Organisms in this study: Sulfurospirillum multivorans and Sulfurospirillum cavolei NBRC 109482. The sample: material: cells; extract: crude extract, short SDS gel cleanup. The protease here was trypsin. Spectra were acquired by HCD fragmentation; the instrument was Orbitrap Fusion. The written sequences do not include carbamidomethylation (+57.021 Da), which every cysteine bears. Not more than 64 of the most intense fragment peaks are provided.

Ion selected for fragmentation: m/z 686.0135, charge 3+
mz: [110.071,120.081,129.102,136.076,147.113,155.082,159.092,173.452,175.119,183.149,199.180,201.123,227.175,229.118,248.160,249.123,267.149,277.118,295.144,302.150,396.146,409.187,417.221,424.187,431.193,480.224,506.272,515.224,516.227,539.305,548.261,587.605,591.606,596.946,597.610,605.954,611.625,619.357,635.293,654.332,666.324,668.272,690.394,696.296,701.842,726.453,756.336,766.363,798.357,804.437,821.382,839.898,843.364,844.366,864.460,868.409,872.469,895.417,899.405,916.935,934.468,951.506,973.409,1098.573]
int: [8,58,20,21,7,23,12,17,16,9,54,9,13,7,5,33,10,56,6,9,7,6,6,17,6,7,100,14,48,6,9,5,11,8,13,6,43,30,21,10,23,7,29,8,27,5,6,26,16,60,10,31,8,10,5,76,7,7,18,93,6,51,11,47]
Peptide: DTEKLTLALVEFYDENR (90%)
Monoisotopic mass: 2055.0161 Da; Intensity explained: 10%; Protein: Adenylosuccinate synthetase (purA, A0AA86AP15); Location: 149-165; Taxon: Sulfurospirillum multivorans; Observed mass: 2055.019 Da; Stretches of unproven order: D1-A8, L9-E11, Y13-N16
Annotated peaks:
120.08	immonium F
136.08	immonium Y
175.12	y1
515.22	y4-18
696.30	y5
843.36	y6
872.47	b8